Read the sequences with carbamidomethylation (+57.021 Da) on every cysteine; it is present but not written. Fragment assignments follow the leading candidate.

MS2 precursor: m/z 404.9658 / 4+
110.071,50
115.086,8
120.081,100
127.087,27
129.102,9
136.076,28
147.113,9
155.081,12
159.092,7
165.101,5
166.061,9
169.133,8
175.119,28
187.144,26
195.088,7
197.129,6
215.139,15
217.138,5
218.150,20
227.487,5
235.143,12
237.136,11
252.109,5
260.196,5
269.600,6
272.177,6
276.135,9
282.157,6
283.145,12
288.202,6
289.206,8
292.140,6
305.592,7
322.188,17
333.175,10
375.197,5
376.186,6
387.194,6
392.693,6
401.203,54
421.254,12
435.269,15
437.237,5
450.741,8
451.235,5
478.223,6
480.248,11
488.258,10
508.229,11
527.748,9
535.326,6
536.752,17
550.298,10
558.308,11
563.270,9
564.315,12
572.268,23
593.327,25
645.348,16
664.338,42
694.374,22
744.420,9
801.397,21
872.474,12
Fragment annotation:
y(1) +R: 175.119
y(2) +F: 322.188
y(3) +V: 421.254
y(4) +H: 558.308
y(5) +S: 645.348
y(6) +V: 744.420
y(7) +Q: 872.474
y(12) 3+: 488.258
b(2) +GP: 155.081
a(2): 127.087
PGH internal: 292.140
PGHW internal: 478.223
immonium H: 110.071
immonium F: 120.081
immonium W: 159.092
First choice: GPPGHWIQVSHVFR (high, 99%)
Mods: none | Calculated mass: 1615.8372 Da | Mass error: -1.9 ppm | Source protein: F-box only protein 50 (NCCRP1, G3N3T9) | Protein's organism: Bos taurus | Order not fixed by the main ion series: G1-P2, P3-I7
Looks chimeric with: FYVHNDIFR, 3+, precursor 404.21. Ions: y(3) 435.269, y(4) 550.298, y(5) 664.338, y(6) 801.397

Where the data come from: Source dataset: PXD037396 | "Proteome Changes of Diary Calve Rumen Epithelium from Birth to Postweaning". Source species: Bos taurus. Sample conditions: strain: Holstein; material: rumen epithelium. Digestion protease: trypsin. The peptide ions were fragmented by HCD; the mass spectrometer was Q Exactive HF.